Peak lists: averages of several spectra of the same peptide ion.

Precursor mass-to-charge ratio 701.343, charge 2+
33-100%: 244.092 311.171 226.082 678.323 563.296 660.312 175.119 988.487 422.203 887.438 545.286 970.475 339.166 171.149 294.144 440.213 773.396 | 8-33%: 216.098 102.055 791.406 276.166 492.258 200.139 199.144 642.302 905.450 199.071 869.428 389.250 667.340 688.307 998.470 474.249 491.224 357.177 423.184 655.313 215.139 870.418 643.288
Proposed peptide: ENIT[Dehydrated]NLDAC[Carbamidomethyl]ITR 80%; alternatively ENITNLD[Dehydrated]AC[Carbamidomethyl]ITR 15%
Organism: Escherichia coli
Ion assignments, taking the likeliest candidate: 102.055 is a1; 175.119 is y1; 216.098 is a2; 226.082 is b2-H2O; 244.092 is b2; 276.166 is y2; 311.171 is int NIT[Dehydrated]; 339.166 is b3-H2O; 357.177 is b3; 389.250 is y3; 422.203 is b4-H2O; 423.184 is b4-NH3; 440.213 is b4; 667.340 is b6

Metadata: The sample comes from Escherichia coli. Peptides were fragmented with HCD.